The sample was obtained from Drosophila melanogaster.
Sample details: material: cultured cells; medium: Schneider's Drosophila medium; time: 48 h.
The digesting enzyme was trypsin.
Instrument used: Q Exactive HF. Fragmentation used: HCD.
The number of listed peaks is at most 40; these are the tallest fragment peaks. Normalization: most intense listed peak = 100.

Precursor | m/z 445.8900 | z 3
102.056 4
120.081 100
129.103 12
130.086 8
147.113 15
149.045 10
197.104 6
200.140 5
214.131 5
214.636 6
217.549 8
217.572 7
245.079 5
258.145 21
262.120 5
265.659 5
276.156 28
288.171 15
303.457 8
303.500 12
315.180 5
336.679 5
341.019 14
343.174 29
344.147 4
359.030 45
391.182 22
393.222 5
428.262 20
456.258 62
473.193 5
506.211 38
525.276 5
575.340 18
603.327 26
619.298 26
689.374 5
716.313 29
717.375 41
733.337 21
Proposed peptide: GRELFNLDDEK (0.99)
Error: +1.1 ppm; Intensity explained: 76%; Bonds covered: 9 of 10; Protein match: Serine hydroxymethyltransferase (Shmt, Q9W457); Residues: 155-165; Taxon: Drosophila melanogaster; Measured neutral mass: 1334.648 Da
Annotated peaks:
immonium E: 102.056
immonium F: 120.081
y1-H2O: 129.103
y1-NH3: 130.086
y1: 147.113
b2-NH3: 197.104
b2: 214.131
internal DE: 245.079
y2-H2O: 258.145
internal FN: 262.120
y2: 276.156
a3: 315.180
b3: 343.174
internal LDD: 344.147
y3: 391.182
a4: 428.262
b4: 456.258
internal LDDE: 473.193
y4: 506.211
b5: 603.327
y5: 619.298
a6: 689.374
y6-NH3: 716.313
b6: 717.375
y6: 733.337